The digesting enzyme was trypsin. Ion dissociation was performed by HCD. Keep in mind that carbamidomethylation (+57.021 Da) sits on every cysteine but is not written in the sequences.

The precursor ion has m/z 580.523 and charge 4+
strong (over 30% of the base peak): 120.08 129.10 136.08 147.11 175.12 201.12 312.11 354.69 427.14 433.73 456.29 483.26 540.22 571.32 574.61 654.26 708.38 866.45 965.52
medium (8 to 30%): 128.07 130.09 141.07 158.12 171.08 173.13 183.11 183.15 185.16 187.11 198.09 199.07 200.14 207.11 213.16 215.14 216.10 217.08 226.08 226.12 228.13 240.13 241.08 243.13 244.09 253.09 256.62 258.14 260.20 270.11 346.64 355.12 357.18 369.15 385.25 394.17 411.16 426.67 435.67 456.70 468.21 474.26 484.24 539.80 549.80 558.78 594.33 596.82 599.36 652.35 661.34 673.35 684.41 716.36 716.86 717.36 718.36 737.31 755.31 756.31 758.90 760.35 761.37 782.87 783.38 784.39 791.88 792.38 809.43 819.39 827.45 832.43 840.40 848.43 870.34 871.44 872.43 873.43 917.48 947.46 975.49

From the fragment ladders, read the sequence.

Neutral mass 2318.063 Da (precursor m/z 580.523, 4+).

y series, reading in from the C-terminus, initial value water plus a proton (19.018):
y1 175.12: +156.10 = R
y3 385.25: +210.13 = a gap that could be L/I + P
y4 456.29: +71.04 = A
y5 571.32: +115.03 = D
y6 708.38: +137.06 = H
y7 809.43: +101.05 = T
y8 866.45: +57.02 = G
y9 965.52: +99.07 = V
End of the y ladder to MH+: 1353.55 = an unresolved gap

b ions, from the N-terminus, starting at a proton (1.007):
b(n) 312.11: +311.10 = an unresolved gap
b(n) 427.14: +115.03 = D
b(n) 540.22: +113.08 = L/I
b(n) 654.26: +114.04 = N
b(n) 755.31: +101.05 = T
b(n) 870.34: +115.03 = D

From b 870.34, y 965.52 and the neutral mass: 484.22 = an unresolved gap

From these steps alone: [311.10 Da]DLNTD[484.22 Da]VGTHDA[210.13 Da]R. Any L could be I.

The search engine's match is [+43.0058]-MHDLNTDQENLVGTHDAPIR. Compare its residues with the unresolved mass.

[+43.0058]-MH weighs 311.105, for the gap of 311.10.
QENL weighs 484.228, for the gap of 484.22.
PI weighs 210.137, for the gap of 210.13.
The whole peptide comes to 2318.071 Da, against 2318.063 measured.

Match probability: 0.99
What each peak is:
- 175.12: y1
- 185.16: int(LV-CO)
- 198.09: int(NT-H2O)
- 199.07: int(TD-H2O)
- 200.14: int(LN-CO)
- 213.16: int(LV)
- 216.10: int(NT)
- 217.08: int(TD)
- 228.13: int(LN)
- 240.13: int(VGT-H2O)
- 244.09: int(DQ)
- 253.09: int(HD)
- 258.14: int(VGT)
- 312.11: b2
- 354.69: y6++
- 357.18: int(ENL)
- 369.15: b6-H2O++
- 385.25: y3
- 411.16: int(GTHD)
- 426.67: b7-H2O++
- 427.14: b3
- 433.73: y8++
- 435.67: b7++
- 456.29: y4
- 483.26: y9++
- 539.80: y10++
- 540.22: b4
- 571.32: y5
- 596.82: y11++
- 652.35: y12-H2O++
- 654.26: b5
- 661.34: y12++
- 708.38: y6
- 716.86: y13-NH3++
- 717.36: y13-NH3++ isotope
- 737.31: b6-H2O
- 755.31: b6
- 809.43: y7
- 848.43: y8-H2O
- 866.45: y8
- 870.34: b7
- 965.52: y9